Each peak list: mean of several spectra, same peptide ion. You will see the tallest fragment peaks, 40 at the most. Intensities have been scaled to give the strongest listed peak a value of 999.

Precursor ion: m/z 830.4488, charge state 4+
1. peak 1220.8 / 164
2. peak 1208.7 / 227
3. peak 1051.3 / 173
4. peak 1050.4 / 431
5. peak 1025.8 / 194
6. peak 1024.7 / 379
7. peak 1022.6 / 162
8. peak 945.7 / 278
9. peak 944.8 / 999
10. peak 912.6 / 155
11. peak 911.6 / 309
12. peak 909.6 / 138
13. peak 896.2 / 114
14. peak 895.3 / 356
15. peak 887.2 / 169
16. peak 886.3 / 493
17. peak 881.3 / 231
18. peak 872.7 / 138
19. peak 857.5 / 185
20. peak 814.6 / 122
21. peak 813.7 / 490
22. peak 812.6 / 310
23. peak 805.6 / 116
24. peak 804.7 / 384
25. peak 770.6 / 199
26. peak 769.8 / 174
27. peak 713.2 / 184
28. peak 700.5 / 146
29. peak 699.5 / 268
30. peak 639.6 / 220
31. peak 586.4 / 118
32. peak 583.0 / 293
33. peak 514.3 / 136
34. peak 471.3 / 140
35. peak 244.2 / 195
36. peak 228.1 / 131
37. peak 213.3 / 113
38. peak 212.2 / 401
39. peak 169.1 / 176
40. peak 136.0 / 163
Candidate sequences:
1. LREN[+0.9840]DLDVHALFNSYVPNPVLVIIDVQPK (0.99)
Modifications: deamidation on N4
Molecular formula: C152H240N38O45
Calculated monoisotopic mass: 3317.7660 Da
Bond coverage: 17 of 28
Assigned peaks:
1. peak 1220.8 / 164 = y11
2. peak 1208.7 / 227 = ?
3. peak 1051.3 / 173 = ?
4. peak 1050.4 / 431 = b18^2
5. peak 1025.8 / 194 = y9+i
6. peak 1024.7 / 379 = y9
7. peak 1022.6 / 162 = ?
8. peak 945.7 / 278 = ?
9. peak 944.8 / 999 = b16^2
10. peak 912.6 / 155 = y8+i
11. peak 911.6 / 309 = y8
12. peak 909.6 / 138 = ?
13. peak 896.2 / 114 = ?
14. peak 895.3 / 356 = b15^2
15. peak 887.2 / 169 = ?
16. peak 886.3 / 493 = b15-H2O^2
17. peak 881.3 / 231 = ?
18. peak 872.7 / 138 = ?
19. peak 857.5 / 185 = b7
20. peak 814.6 / 122 = ?
21. peak 813.7 / 490 = b14^2
22. peak 812.6 / 310 = y7
23. peak 805.6 / 116 = ?
24. peak 804.7 / 384 = b14-H2O^2
25. peak 770.6 / 199 = ?
26. peak 769.8 / 174 = b13^2
27. peak 713.2 / 184 = b12^2
28. peak 700.5 / 146 = y6+i
29. peak 699.5 / 268 = y6
30. peak 639.6 / 220 = b11^2
31. peak 586.4 / 118 = y5
32. peak 583.0 / 293 = b10^2
33. peak 514.3 / 136 = b4
34. peak 471.3 / 140 = y4
35. peak 244.2 / 195 = y2
36. peak 228.1 / 131 = ?
37. peak 213.3 / 113 = ?
38. peak 212.2 / 401 = ?
39. peak 169.1 / 176 = ?
40. peak 136.0 / 163 = immonium Y

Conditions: The analysed material came from Zea mays. Precursor fragmentation: HCD. Fragment tolerance: 0.5 m/z.